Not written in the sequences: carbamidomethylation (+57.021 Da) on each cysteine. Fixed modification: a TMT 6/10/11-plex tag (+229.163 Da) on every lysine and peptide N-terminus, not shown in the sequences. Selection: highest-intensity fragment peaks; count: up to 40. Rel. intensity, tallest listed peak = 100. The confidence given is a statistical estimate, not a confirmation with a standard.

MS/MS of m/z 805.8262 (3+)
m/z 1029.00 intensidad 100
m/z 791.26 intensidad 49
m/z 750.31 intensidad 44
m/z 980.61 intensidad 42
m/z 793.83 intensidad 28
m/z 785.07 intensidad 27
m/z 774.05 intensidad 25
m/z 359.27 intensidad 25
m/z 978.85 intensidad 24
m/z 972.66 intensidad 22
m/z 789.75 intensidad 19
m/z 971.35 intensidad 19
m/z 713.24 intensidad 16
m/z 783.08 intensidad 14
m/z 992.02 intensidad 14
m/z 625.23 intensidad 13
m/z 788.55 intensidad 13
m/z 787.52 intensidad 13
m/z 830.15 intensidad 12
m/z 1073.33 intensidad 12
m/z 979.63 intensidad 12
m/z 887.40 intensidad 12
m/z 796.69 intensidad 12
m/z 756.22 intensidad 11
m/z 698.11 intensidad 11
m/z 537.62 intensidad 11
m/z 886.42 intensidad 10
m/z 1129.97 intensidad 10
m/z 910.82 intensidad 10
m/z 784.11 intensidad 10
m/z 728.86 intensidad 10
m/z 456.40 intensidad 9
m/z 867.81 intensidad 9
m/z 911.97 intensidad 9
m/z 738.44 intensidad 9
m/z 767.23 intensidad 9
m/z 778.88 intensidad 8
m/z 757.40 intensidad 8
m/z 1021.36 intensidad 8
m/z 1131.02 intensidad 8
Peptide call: LLPQGLAVYASPENKK
Match confidence: 0.90
Alternative assignments: none
Modifications: only the fixed ones
Elemental formula: C103[13C]12H190N23[15N]3O29
Matched intensity: 20%
From protein: Large ribosomal subunit protein bL9m (MRPL9, Q9BYD2)
Residues: 123-138
Precursor neutral mass: 2414.457 Da
Residues whose order the peaks leave open: L1-L2, P3-G5, A7-V8, Y9-S11, P12-E13, N14-K16
Peak labels: 980.61 y(14)++ | 785.07 b(13)++ | 359.27 y(1)-NH3 | 783.08 y(10)++ | 698.11 y(8)++ | 537.62 y(5)++ | 456.40 b(2) | 738.44 b(5)

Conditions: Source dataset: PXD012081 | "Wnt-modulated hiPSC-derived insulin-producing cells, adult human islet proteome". This sample is of Homo sapiens origin. Sample conditions: run type: fraction series; material: hiPSC-derived pancreatic endocrine cells and adult pancreatic islets (mixed in TMT pool); extract: basic pH reversed-phase peptide fraction. Peptides were generated by digestion with trypsin. For these measurements the instrument was Orbitrap Fusion and fragmentation was done by CID. Fragments were measured at unit resolution, so match them within 0.5 m/z.